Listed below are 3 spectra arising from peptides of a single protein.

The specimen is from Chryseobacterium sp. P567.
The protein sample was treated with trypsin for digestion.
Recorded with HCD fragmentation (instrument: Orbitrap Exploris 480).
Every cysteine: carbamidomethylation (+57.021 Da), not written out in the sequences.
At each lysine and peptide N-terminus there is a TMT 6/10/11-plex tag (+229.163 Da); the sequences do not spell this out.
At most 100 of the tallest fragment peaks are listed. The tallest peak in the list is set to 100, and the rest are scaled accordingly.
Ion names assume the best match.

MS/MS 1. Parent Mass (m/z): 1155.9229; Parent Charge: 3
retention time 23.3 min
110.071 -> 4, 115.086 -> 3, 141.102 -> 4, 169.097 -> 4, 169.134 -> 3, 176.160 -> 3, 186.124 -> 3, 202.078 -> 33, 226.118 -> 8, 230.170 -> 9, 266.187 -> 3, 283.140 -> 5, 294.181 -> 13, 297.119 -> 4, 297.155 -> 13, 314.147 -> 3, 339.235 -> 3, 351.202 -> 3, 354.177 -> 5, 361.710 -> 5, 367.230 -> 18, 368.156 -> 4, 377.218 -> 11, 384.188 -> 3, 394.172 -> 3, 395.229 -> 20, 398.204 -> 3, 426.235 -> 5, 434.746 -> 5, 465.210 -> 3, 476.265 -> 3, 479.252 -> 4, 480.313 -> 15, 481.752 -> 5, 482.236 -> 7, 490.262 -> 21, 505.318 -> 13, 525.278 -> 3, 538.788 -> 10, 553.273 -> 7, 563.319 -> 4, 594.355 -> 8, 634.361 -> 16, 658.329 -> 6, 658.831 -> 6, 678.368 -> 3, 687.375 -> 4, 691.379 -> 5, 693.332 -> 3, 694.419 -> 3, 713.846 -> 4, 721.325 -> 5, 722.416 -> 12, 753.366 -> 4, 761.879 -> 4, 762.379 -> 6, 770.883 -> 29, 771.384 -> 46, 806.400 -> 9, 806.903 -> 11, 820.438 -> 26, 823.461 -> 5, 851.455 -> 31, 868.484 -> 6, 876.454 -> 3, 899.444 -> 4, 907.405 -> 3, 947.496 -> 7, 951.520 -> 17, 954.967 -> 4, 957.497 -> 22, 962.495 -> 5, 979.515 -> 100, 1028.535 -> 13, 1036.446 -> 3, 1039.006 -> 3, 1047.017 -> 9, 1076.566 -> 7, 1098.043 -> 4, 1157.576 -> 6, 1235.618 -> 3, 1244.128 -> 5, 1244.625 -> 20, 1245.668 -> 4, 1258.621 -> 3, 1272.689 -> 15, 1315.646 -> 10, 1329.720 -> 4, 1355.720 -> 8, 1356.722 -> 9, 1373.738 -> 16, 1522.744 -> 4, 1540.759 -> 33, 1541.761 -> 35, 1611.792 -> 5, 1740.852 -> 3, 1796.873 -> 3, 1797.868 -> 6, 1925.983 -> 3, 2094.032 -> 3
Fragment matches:
505.32  y2 +KE
634.36  y3 +E
820.44  y4 +W
957.50  y5 +H
479.25  y5(2+)
1028.54  y6 +A
1157.58  y7 +E
1258.62  y8 +T
1315.65  y9 +G
658.33  y9(2+)
1540.76  y11 +PQ
770.88  y11(2+)
1611.79  y12 +A
806.40  y12(2+)
1796.87  y15 +GGA
1047.02  y18(2+) +PAQ
1244.13  y22(2+)
367.23  b1 +H
480.31  b2 +I
594.36  b3 +N
722.42  b4 +Q
361.71  b4(2+)
851.46  b5 +E
426.24  b5(2+)
979.52  b6 +Q
490.26  b6(2+)
1076.57  b7 +P
538.79  b7(2+)
1272.69  b9 +PV
1373.74  b10 +T
687.38  b10(2+)
713.85  y10-17(2+)
1522.74  y11-18
761.88  y11-18(2+)
1235.62  y22-17(2+)
1541.76  y27-17(2+)
962.50  b6-17
481.75  b6-17(2+)
1355.72  b10-18
678.37  b10-18(2+)
339.24  a1
694.42  a4
823.46  a5
951.52  a6
141.10  internal PA-28
169.10  internal PA
226.12  internal QP
283.14  internal PQG
294.18  internal PPV
297.16  internal PAQ
314.15  internal AQGG
354.18  internal PAQG
384.19  internal PQGT
395.23  internal PPVT
398.20  internal TPAQ
482.24  internal PAQGGA
563.32  internal PPVTPA
110.07  immonium H
230.17  tag ion
658.83  y9(2+) M+1
762.38  y11-18(2+) M+1
771.38  y11(2+) M+1
806.90  y12(2+) M+1
1356.72  b10-18 M+1
1797.87  y15 M+1
Sequences that fit:
  HINQEQPPVTPAQGGAAPQGTEAHWEKE (prob. 0.99)

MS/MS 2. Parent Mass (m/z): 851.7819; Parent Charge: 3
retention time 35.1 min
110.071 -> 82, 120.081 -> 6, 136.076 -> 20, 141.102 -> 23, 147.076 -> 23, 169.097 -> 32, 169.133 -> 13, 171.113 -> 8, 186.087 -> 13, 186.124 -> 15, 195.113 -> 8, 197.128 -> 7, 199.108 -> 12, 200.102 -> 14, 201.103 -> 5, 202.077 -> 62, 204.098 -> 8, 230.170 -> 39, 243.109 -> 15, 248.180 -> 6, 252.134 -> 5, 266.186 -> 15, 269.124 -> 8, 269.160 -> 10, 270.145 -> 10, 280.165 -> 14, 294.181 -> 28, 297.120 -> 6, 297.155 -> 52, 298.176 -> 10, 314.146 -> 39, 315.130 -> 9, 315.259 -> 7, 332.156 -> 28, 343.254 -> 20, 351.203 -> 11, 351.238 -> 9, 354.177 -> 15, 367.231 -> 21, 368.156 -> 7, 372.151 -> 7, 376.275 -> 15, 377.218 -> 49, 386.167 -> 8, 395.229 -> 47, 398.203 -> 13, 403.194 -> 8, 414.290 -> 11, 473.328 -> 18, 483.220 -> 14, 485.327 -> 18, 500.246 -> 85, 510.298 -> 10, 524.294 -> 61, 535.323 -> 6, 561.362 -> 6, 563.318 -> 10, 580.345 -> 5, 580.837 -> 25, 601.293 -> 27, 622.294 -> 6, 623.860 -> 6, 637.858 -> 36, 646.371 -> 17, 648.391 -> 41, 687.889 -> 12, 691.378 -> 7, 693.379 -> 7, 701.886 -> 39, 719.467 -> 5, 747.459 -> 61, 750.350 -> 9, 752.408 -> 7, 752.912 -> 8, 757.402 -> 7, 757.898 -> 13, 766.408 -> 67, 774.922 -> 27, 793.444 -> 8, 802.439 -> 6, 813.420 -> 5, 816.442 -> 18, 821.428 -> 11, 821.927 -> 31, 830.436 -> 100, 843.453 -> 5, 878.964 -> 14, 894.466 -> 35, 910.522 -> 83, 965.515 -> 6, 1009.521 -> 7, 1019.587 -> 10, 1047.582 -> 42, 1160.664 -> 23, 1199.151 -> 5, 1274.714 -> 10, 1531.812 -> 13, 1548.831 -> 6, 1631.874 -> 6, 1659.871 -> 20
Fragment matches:
147.08  y2 +GA
204.10  y3 +G
332.16  y4 +Q
403.19  y5 +A
500.25  y6 +P
601.29  y7 +T
894.47  y10 +PPV
343.25  b1 +I
414.29  b2 +A
485.33  b3 +A
648.39  b4 +Y
747.46  b5 +V
910.52  b6 +Y
1047.58  b7 +H
524.29  b7(2+)
1160.66  b8 +I
580.84  b8(2+)
1274.71  b9 +N
637.86  b9(2+)
701.89  b10(2+) +Q
1531.81  b11 +E
766.41  b11(2+)
1659.87  b12 +Q
830.44  b12(2+)
878.96  b13(2+) +P
186.09  y3-18
314.15  y4-18
315.13  y4-17
386.17  y5-17
483.22  y6-17
693.38  b10-17(2+)
757.40  b11-18(2+)
757.90  b11-17(2+)
821.43  b12-18(2+)
821.93  b12-17(2+)
315.26  a1
719.47  a5
1019.59  a7
1631.87  a12
141.10  internal PA-28
169.10  internal PA
169.13  internal PV-28
171.11  internal TP-28
195.11  internal PP
197.13  internal PV
199.11  internal TP
200.10  internal AQ
243.11  internal NQ
252.13  internal TPA-18
270.15  internal TPA
280.17  internal PVT-18
294.18  internal PPV
297.16  internal PAQ
298.18  internal PVT
354.18  internal PAQG
372.15  internal NQE
395.23  internal PPVT
398.20  internal TPAQ
563.32  internal PPVTPA
110.07  immonium H
136.08  immonium Y
230.17  tag ion
Sequences that fit:
  IAAYVYHINQEQPPVTPAQGGA (prob. 0.99)

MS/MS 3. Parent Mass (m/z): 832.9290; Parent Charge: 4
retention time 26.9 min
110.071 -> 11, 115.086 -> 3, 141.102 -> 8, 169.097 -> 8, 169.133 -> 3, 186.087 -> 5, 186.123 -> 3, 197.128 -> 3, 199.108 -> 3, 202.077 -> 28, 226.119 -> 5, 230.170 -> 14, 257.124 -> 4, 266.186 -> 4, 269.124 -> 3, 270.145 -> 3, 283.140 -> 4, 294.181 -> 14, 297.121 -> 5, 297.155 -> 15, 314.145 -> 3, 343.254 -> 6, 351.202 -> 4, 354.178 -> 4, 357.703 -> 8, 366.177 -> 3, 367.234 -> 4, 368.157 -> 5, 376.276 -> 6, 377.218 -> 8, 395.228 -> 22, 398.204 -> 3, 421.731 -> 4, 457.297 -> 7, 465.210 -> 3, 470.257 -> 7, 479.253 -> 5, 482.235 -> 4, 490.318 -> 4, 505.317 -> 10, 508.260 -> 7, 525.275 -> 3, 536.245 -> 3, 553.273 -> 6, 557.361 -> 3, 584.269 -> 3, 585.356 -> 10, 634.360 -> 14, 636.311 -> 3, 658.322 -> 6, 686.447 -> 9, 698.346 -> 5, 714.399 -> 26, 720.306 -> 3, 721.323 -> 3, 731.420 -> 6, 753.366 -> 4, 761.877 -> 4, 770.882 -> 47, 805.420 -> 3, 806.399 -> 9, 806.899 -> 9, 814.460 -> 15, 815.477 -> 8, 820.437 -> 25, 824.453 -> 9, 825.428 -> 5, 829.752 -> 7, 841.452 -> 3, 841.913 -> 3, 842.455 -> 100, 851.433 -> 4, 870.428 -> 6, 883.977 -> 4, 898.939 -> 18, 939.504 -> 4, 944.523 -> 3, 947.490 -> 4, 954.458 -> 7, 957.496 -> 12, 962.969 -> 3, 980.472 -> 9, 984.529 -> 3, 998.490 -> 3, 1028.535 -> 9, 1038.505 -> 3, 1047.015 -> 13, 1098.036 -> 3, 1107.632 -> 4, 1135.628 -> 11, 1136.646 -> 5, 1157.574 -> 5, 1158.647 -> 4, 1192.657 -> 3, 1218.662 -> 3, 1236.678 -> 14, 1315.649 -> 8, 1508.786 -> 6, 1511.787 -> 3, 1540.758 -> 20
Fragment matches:
505.32  y2 +KE
634.36  y3 +E
820.44  y4 +W
957.50  y5 +H
479.25  y5(2+)
1028.54  y6 +A
1157.57  y7 +E
1315.65  y9 +GT
658.32  y9(2+)
1540.76  y11 +PQ
770.88  y11(2+)
806.40  y12(2+) +A
841.91  y13(2+) +A
870.43  y14(2+) +G
898.94  y15(2+) +G
962.97  y16(2+) +Q
998.49  y17(2+) +A
1047.02  y18(2+) +P
698.35  y18(3+)
829.75  y22(3+)
343.25  b1 +I
457.30  b2 +N
585.36  b3 +Q
714.40  b4 +E
842.46  b5 +Q
939.50  b6 +P
1135.63  b8 +PV
1236.68  b9 +T
761.88  y11-18(2+)
954.46  y16-17(2+)
1038.51  y18-17(2+)
825.43  b5-17
1218.66  b9-18
557.36  a3
814.46  a5
1107.63  a8
141.10  internal PA-28
169.10  internal PA
169.13  internal PV-28
186.09  internal QG
197.13  internal PV
199.11  internal TP
226.12  internal QP
257.12  internal AQG
270.15  internal TPA
283.14  internal PQG
294.18  internal PPV
297.16  internal PAQ
314.15  internal AQGG
354.18  internal PAQG
395.23  internal PPVT
398.20  internal TPAQ
482.24  internal PAQGGA
584.27  internal PQGTEA
110.07  immonium H
230.17  tag ion
806.90  y12(2+) M+1
Sequences that fit:
  INQEQPPVTPAQGGAAPQGTEAHWEKE (prob. 0.99)

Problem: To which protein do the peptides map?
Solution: C-type cytochrome (EU348_13255, A0A411DP69, Chryseobacterium indologenes).

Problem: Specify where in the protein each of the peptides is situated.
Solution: IAAYVYHINQEQPPVTPAQGGA (260-281), HINQEQPPVTPAQGGAAPQGTEAHWEKE (266-293), INQEQPPVTPAQGGAAPQGTEAHWEKE (267-293).

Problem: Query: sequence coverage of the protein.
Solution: Sequence coverage: 34/293 residues, 12%.